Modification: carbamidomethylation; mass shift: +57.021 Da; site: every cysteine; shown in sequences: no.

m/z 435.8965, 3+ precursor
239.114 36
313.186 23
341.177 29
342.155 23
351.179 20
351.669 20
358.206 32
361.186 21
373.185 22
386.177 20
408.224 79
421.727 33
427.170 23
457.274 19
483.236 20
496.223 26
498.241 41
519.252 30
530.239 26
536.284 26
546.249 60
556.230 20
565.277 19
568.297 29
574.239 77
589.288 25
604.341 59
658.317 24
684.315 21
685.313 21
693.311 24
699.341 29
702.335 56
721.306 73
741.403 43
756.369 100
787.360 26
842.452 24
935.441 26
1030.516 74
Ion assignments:
341.18  y3-NH3+
351.67  b6++
358.21  y3+
361.19  int. FVN
386.18  int. THF
421.73  y7++
427.17  int. GMTH
457.27  y4+
498.24  int. HFVN
565.28  b5+
589.29  y10++
604.34  y5+
685.31  b6-NH3+
702.34  b6+
741.40  y6+
842.45  y7+
1030.52  y9+
Peptide call: KFGMTHFVNPK
Probability: 0.99
Chemical formula: C61H92N16O14S
Calculated mass: 1304.6700 Da
Explained intensity: 40%
Source protein: S-(hydroxymethyl)glutathione dehydrogenase (CCNA_02601, A0A0H3CCJ0)
Position in protein: 229-239
Species: Caulobacter vibrioides
Observed mass: 1304.668 Da
Order not fixed by the main ion series: G3-M4, N9-K11

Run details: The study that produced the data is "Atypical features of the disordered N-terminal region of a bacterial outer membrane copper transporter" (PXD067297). Source organism: Caulobacter vibrioides NA1000. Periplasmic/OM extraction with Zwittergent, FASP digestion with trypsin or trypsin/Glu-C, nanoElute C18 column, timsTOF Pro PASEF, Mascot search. Recorded for this sample: strain: NA1000; medium: PYE. Proteins were cut into peptides with trypsin. The peptides were measured on timsTOF Pro.